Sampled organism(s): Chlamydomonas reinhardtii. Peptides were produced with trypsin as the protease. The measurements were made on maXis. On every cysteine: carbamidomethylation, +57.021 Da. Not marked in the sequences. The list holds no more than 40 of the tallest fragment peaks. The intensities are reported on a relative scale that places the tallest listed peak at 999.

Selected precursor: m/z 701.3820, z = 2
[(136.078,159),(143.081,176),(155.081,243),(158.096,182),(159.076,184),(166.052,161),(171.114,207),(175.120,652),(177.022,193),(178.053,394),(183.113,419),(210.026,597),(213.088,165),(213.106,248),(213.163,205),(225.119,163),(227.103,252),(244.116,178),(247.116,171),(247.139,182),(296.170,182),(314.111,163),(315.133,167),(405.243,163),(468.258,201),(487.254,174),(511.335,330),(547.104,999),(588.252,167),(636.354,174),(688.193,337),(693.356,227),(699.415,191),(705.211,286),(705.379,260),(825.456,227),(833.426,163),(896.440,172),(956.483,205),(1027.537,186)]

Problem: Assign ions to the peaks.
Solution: y(1) = 175.120, b(5) = 511.335, y(6) = 705.379, b(8) = 825.456, b(9) = 956.483, b(10) = 1027.537, b(2) = 143.081

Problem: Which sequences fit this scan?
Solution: AALVRDAQMALSR (confidence 99%)

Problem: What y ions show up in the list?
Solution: y1 and y6.